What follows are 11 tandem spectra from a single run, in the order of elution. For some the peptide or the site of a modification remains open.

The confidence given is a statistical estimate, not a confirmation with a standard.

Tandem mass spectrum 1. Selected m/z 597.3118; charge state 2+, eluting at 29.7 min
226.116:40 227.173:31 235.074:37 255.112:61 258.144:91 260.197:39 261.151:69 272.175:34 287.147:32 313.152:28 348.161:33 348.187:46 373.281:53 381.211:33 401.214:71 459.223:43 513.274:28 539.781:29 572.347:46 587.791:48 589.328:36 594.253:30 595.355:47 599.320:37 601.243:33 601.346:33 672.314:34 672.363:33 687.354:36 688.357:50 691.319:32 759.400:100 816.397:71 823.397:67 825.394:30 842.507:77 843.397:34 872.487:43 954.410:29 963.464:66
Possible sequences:
  SGLISM[Oxidation]IQSNK [0.99]
Chemical formula: C49H88N14O18S
Precursor neutral mass: 1192.609 Da
What each peak is:
258.14,b3
348.19,y3
459.22,y4-17
589.33,y5
672.36,y6-64
759.40,y7-64
823.40,y7
872.49,y8-64

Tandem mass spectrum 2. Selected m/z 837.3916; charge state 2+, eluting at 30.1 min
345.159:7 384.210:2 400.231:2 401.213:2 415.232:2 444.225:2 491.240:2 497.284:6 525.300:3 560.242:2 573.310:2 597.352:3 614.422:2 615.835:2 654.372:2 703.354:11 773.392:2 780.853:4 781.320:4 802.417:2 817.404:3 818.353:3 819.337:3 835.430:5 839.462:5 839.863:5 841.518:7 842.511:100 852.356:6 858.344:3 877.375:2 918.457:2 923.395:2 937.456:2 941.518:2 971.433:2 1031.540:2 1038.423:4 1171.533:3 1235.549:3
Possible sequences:
  IPETDDSNVPMATQR [0.60]
Precursor neutral mass: 1672.769 Da
What each peak is:
703.35,y6
780.85,y14^2
802.42,y7
971.43,b9

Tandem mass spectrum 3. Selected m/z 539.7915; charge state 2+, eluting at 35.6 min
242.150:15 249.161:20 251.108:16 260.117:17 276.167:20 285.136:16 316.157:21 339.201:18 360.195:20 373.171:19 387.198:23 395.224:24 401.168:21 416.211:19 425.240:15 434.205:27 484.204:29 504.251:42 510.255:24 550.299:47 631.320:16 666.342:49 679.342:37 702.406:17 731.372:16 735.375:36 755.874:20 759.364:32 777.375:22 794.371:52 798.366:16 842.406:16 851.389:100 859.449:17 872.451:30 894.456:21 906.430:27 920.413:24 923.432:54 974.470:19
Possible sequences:
  IAVEGVDTFK [0.90]
Chemical formula: C49H79N11O16
Precursor neutral mass: 1077.568 Da
What each peak is:
395.22,y3
510.26,y4
666.34,y6
777.38,y7-18
894.46,y8

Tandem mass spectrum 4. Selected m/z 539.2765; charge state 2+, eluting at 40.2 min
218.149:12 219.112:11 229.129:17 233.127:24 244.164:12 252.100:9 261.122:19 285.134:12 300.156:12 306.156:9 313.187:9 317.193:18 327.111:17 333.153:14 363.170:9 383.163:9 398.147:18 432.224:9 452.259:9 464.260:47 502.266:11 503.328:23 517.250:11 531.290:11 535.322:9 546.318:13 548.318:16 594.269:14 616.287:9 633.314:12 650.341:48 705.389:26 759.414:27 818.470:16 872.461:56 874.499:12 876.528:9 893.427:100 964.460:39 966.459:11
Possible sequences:
  LAGGEWFAAR [0.99]
Chemical formula: C50H72N14O13
From protein: Serine/threonine-protein phosphatase 2A 65 kDa regulatory subunit A alpha isoform (PP2AA1, Q38845)
Location: 133-142
Precursor neutral mass: 1076.538 Da
What each peak is:
229.13,y2-17
317.19,y3
464.26,y4
633.31,y5-17
650.34,y5
893.43,y8
964.46,y9

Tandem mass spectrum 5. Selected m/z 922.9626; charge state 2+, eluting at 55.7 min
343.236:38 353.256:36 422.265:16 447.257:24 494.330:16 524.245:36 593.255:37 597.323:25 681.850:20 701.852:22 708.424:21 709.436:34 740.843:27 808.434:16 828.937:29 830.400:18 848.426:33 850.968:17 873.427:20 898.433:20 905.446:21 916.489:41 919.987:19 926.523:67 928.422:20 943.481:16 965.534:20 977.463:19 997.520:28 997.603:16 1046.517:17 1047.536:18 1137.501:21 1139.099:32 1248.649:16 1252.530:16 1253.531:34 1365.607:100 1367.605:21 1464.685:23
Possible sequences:
  VPALVLDC[Carbamidomethyl]EPNIDFSR [0.99]
Chemical formula: C81H129N21O26S
Precursor neutral mass: 1843.911 Da
What each peak is:
494.33,int PALVL
524.25,y4
708.42,b7
830.40,y7-18
848.43,y7
873.43,y15^2
977.46,y8
997.52,b9
1137.50,y9
1252.53,y10
1365.61,y11
1464.69,y12

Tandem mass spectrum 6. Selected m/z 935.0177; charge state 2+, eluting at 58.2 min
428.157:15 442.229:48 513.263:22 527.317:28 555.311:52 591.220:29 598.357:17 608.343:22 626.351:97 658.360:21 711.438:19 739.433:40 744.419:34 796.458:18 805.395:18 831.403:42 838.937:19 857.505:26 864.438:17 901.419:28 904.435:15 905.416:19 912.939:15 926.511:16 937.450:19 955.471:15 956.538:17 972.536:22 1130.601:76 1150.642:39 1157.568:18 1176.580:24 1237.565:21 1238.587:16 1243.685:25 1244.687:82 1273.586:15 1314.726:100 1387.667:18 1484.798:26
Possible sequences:
  AIAEGIALGTDIGEANLLK [0.90]
Chemical formula: C82H141N21O28
From protein: Ubiquinone biosynthesis monooxygenase COQ6, mitochondrial (COQ6, A0A5S9XFA2)
Location: 423-441
Precursor neutral mass: 1868.021 Da
What each peak is:
442.23,b5
527.32,a6
555.31,b6
598.36,a7
608.34,b7-18
626.35,b7
711.44,a8
739.43,b8
744.42,y7
796.46,b9
857.51,y8
926.51,precursor-17^2
972.54,y9
1130.60,y11
1243.69,y12
1314.73,y13

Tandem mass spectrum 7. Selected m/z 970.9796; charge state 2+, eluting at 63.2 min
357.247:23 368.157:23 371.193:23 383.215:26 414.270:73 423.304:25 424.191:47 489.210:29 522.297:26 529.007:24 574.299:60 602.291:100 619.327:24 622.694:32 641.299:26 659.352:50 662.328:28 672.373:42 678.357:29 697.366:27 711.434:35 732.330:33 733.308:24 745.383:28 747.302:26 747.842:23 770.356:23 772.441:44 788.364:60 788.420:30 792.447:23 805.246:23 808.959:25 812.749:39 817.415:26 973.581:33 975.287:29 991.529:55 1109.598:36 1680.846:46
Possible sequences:
  IM[Oxidation]YDQFQNILNMGPLK [0.90]
Chemical formula: C87H137N21O25S2
Precursor neutral mass: 1939.945 Da
What each peak is:
357.25,y3
414.27,y4
424.19,b3
659.35,y6
772.44,y7
1680.85,y14

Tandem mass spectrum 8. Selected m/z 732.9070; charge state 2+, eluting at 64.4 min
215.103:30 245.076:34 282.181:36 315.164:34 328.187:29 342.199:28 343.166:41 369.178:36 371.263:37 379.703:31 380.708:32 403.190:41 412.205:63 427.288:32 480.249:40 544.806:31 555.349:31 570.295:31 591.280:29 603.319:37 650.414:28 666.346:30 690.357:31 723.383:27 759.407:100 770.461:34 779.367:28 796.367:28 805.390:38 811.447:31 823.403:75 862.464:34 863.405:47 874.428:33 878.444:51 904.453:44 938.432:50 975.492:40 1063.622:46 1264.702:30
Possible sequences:
  SLNSPLLAVEFFK [0.90]
Chemical formula: C70H109N15O19
Precursor neutral mass: 1463.799 Da
What each peak is:
315.16,b3
570.30,y4
723.38,y6-17
1063.62,y9
1264.70,y11

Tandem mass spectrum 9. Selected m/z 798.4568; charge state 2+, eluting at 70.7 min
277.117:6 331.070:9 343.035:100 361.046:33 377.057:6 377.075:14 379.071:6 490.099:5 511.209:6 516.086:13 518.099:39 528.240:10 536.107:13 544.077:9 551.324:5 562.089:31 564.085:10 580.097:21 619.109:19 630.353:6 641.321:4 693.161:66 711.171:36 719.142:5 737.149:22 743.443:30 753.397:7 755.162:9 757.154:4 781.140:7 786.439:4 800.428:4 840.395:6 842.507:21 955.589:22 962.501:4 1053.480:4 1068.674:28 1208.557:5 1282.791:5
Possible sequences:
  GQENVLLVLDQVLR [0.90]
Chemical formula: C70H122N20O22
Precursor neutral mass: 1594.899 Da
What each peak is:
511.21,b5-17
528.24,b5
630.35,y5
641.32,b6
743.44,y6
842.51,y7
955.59,y8
1068.67,y9

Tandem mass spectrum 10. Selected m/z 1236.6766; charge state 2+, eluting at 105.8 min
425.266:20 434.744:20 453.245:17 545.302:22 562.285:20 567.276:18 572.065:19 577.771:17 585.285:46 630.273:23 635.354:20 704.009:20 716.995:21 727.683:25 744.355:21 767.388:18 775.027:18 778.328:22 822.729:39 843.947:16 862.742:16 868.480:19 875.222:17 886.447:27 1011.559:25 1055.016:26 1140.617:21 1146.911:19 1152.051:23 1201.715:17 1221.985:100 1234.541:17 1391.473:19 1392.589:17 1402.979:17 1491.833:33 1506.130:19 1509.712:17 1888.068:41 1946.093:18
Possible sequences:
  ELNIDPSVILTYLEELEQLLK [0.60]
Precursor neutral mass: 2471.339 Da
What each peak is:
567.28,b5-18
585.29,b5
1491.83,y12
1888.07,y16

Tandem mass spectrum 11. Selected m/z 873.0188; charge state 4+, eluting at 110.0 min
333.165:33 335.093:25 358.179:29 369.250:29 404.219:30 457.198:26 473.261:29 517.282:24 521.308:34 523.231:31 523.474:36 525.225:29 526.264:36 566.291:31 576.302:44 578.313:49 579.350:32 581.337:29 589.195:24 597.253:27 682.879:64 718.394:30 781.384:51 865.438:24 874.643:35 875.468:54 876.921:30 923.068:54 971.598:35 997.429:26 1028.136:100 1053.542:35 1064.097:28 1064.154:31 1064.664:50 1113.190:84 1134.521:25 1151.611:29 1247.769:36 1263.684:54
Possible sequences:
  AEQQPNLTIGVLVAIVVVFFSLFLKLIFGGKK [0.60]
Precursor neutral mass: 3488.046 Da
What each peak is:
369.25,int GVLV
457.20,b4
781.38,b7
971.60,y17^2
1028.14,y18^2
1113.19,y20^2
1151.61,b11
1247.77,y23^2

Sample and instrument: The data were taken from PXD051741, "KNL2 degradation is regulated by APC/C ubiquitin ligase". Sample species: Arabidopsis thaliana. Sample conditions: extract: IgG bead affinity purification, in-gel tryptic digest. Digestion enzyme: trypsin. Instrument for these spectra: maXis.